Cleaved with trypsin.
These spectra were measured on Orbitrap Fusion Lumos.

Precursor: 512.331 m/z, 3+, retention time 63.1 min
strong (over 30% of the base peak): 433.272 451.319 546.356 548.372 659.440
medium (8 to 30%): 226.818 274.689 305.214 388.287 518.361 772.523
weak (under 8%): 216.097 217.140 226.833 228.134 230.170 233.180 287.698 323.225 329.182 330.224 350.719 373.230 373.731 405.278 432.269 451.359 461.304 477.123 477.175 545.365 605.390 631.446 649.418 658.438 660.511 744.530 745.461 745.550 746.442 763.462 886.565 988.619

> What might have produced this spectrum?
1. (tmtpro)-QIILNTPK(tmtpro): 0.99

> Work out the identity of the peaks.
216.10: internal NT
228.13: internal LN
274.69: y2 2+
305.21: intact tag
329.18: internal LNT
373.23: y4-H2O 2+
405.28: a1
433.27: b1
451.32: y1
518.36: a2
546.36: b2
548.37: y2
631.45: a3
649.42: y3
659.44: b3
744.53: a4
746.44: y4-NH3
763.46: y4
772.52: b4
886.57: b5

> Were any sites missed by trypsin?
The peptide contains none.